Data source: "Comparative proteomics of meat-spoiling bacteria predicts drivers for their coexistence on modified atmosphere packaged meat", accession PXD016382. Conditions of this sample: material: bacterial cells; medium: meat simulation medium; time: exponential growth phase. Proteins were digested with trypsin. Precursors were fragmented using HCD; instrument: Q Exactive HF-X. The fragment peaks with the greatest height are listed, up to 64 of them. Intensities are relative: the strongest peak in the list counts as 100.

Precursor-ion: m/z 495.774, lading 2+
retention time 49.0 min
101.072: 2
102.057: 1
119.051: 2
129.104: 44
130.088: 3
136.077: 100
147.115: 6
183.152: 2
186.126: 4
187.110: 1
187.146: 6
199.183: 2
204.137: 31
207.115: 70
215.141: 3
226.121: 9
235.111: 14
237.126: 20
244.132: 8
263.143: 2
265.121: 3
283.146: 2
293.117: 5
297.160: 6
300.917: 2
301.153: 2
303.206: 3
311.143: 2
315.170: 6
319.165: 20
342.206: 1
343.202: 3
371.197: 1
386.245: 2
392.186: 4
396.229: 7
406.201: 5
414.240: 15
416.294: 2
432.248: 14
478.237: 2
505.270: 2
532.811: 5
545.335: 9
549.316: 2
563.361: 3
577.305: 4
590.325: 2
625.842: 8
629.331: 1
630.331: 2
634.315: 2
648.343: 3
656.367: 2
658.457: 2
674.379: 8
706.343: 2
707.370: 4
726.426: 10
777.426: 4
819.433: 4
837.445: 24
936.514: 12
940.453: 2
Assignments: 147.115 [y1], 303.206 [y3], 416.294 [y4], 563.361 [y5], 726.426 [y6], 265.121 [b2], 129.104 [y1-H2O], 130.088 [y1-NH3], 237.126 [a2], 136.077 [Imm-Y]
Interpretation: TYYFIGVK
Conf.: 0.70
Other candidates: TYYFIVGK [0.25]
The order of two neighbouring residues is in doubt.
Probably co-isolated: AYADKVYEIIDGK [z=3] - 204.137 [y2], 235.111 [b2], 319.165 [y3], 432.248 [y4], 545.335 [y5], 648.343 [b6], 674.379 [y6], 837.445 [y7], 936.514 [y8], 940.453 [b8]